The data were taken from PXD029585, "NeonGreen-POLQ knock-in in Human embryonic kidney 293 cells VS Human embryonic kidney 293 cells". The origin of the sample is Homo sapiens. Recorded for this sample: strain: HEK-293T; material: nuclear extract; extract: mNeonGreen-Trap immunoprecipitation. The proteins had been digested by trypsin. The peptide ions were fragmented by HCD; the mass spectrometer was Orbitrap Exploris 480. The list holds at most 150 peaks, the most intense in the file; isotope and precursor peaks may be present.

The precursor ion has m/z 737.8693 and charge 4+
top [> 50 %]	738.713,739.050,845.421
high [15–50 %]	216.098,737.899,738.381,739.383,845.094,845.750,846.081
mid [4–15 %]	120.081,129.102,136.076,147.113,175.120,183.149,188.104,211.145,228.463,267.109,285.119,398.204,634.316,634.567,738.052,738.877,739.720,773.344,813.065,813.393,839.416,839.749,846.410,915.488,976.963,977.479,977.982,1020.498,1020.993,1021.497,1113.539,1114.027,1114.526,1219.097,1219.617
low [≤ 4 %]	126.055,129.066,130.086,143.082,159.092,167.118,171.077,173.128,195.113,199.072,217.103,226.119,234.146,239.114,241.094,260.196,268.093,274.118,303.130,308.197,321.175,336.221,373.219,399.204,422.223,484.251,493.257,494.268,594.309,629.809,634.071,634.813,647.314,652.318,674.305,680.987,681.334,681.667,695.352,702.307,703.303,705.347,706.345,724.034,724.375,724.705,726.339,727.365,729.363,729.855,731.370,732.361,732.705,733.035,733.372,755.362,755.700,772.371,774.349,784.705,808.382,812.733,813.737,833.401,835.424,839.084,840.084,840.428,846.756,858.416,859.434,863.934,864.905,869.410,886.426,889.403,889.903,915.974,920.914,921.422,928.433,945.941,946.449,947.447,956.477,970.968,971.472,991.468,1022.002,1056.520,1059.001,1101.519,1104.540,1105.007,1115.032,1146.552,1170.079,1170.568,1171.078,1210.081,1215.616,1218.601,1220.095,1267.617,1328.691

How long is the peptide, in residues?
Peptide length = 27 residues.

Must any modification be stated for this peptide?
No modifications to list.

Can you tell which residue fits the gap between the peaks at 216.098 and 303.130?
gap=87.032; residue=serine (S); residue mass=87.032

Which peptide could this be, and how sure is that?
NTSLPPLWSPEAERSHSLSQHTATSSK (confidence 99%)

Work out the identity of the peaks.
y1 = 147.113, y2 = 234.146, y3 = 321.175, y4 = 422.223, y5 = 493.257, y6 = 594.309, y7 = 731.370, y8 = 859.434, y9 = 946.449, y16++ = 863.934, y17++ = 928.433, y18++ = 976.963, y19++ = 1020.498, y20++ = 1113.539, y21++ = 1170.079, y22++ = 1218.601, y22+++ = 812.733, y23+++ = 845.094, b2 = 216.098, b3 = 303.130, b15++ = 833.401, y1-H2O = 129.102, y1-NH3 = 130.086, y14-NH3++ = 755.362, y20-H2O++ = 1104.540, y20-NH3++ = 1105.007, y22-NH3++ = 1210.081, b2-NH3 = 199.072, b3-H2O = 285.119, b4-H2O = 398.204, b22-H2O++ = 1219.617, a2 = 188.104, internal LPP = 308.197, Imm-W = 159.092, b2 isotope = 217.103, b4-H2O isotope = 399.204, y22+++ isotope = 813.065, y22+++ 2nd isotope = 813.393, y9 isotope = 947.447, y19++ isotope = 1020.993, y19++ 2nd isotope = 1021.497, y19++ 3rd isotope = 1022.002, y22++ isotope = 1219.097

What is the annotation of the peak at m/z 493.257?
m/z 493.257 is assigned as y5, that is, the last 5 residues (ATSSK), charge 1+.